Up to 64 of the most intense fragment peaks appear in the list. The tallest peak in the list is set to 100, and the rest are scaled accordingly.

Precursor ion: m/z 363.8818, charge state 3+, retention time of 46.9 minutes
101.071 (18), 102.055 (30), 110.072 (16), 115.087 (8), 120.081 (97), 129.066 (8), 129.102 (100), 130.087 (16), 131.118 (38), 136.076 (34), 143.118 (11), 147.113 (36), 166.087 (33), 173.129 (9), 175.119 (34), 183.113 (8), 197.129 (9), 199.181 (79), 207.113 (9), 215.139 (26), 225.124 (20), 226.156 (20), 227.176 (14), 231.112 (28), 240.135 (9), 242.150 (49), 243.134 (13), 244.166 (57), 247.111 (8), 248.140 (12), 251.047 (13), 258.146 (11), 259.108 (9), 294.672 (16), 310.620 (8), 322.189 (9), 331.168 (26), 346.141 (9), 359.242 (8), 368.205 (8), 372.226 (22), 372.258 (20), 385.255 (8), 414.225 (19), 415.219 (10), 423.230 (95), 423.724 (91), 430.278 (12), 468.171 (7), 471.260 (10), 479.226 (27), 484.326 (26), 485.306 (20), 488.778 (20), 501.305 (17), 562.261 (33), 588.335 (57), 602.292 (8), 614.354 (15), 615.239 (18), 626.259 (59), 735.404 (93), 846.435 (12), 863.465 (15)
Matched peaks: y1-18 at 129.102; immonium F at 120.081; y7-18(2+) at 423.230; y6 at 735.404; y7-17(2+) at 423.724; a2 at 199.181; y2 at 244.166; y5 at 588.335; y4-18(2+) at 242.150; y1 at 147.113; immonium E at 102.055; y8(2+) at 488.778; y3 at 372.258; y2-18 at 226.156; immonium Q at 101.071; y4 at 501.305; y1-17 at 130.087; y5(2+) at 294.672; y7 at 863.465; b2 at 227.176; y7-17 at 846.435; int(EK) at 258.146; int(EK-18) at 240.135; y6(2+) at 368.205
Best candidate: IIQFSEKPK
Confidence in the match: almost certain, 99%
Theoretical neutral mass: 1088.6230 Da | Error: +0.5 ppm | Intensity explained: 58% | Bond coverage: 8 of 8 | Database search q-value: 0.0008 | Residues whose order the peaks leave open: none

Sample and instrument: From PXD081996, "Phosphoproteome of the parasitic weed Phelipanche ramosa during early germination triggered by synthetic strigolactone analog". Sample details: organism: Phelipanche ramosa; material: seeds. Proteins were digested with trypsin. For these measurements the instrument was Orbitrap Exploris 240 and fragmentation was done by HCD.